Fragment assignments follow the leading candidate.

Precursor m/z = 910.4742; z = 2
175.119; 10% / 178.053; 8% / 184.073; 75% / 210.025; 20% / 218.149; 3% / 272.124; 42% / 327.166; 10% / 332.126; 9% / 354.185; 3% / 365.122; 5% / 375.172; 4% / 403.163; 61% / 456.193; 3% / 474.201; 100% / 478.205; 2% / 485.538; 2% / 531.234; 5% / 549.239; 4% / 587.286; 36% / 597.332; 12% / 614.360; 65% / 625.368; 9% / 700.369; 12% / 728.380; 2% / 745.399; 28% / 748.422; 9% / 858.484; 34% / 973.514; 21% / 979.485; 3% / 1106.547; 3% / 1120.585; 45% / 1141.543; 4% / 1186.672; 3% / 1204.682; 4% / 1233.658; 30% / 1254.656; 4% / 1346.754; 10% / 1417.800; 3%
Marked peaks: y1 +R (175.119), y5 (614.360), y6 +M (745.399), y7 +L (858.484), y8 +D (973.514), y9 +F (1120.585), y10 +L (1233.658), y11 +I (1346.754), y12 +A (1417.800), b2 +[+43.0058]-VE (272.124), b3 +M (403.163), b4 +A (474.201), b5 +I (587.286), b6 +L (700.369), y5-NH3 (597.332), y6-NH3 (728.380), b4-H2O (456.193), a3 (375.172), internal PTQ (327.166), internal EMA (332.126)
First choice: [+43.0058]-VEMAILFDLMPTQIR
Chance of being right: 90%
Formula: C81H134N20O23S2 | Mass error: -1.8 ppm | Cleavages seen: 10 of 14 | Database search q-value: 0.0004 | From protein: Complement C5 isoform X1 (c5, A0A1S3PRG9) | Residues: 759-773 | Precursor neutral mass: 1818.934 Da | Stretches of unproven order: V1-E2, P11-I14

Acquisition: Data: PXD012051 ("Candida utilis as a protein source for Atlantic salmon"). Taxon: Salmo salar. The sample: material: blood plasma. The digest was prepared with trypsin. The mass spectrometer used for acquisition was Q Exactive.